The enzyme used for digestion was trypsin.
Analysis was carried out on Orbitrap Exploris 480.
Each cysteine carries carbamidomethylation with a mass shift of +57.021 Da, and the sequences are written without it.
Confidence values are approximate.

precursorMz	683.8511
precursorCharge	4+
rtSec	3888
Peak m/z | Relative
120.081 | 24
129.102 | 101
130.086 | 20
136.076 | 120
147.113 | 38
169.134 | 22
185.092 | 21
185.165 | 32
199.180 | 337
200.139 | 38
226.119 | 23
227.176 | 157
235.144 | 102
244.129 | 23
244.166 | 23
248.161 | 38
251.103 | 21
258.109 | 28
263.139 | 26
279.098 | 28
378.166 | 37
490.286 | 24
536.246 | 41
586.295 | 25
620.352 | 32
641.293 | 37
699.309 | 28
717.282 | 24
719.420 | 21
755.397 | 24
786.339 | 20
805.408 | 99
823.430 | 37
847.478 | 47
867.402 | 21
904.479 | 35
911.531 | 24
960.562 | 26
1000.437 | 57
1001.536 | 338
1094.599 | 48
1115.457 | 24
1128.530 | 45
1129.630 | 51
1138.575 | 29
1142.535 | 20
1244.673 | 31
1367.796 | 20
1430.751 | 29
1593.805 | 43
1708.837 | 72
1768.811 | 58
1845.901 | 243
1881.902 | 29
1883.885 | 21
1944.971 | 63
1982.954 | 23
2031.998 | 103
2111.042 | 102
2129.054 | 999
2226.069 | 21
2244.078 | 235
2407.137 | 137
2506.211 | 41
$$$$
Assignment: LIVYDPSVHDYSVDKPVWEEITK [99%]
Modifications: none; Formula: C127H190N28O39; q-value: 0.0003; Residues whose order the peaks leave open: S12-D14, W18-E19, E20-I21
Peaks accounted for: 129.102 -> y1-18; 130.086 -> y1-17; 136.076 -> Imm-Y; 147.113 -> y1; 185.092 -> internal-PS; 199.180 -> a2; 227.176 -> b2; 235.144 -> internal-VY-28; 244.129 -> internal-DK; 248.161 -> y2; 251.103 -> internal-YS; 263.139 -> internal-VY; 279.098 -> internal-YD; 378.166 -> internal-VYD; 490.286 -> y4; 536.246 -> internal-PSVHD; 641.293 -> internal-PVWEE; 699.309 -> internal-PSVHDY; 805.408 -> y6; 904.479 -> y7; 1001.536 -> y8; 1129.630 -> y9; 1430.751 -> y12; 1593.805 -> y13; 1708.837 -> y14; 1845.901 -> y15; 1944.971 -> y16; 2031.998 -> y17; 2111.042 -> y18-18; 2129.054 -> y18; 2226.069 -> b19-17; 2244.078 -> y19; 2407.137 -> y20; 2506.211 -> y21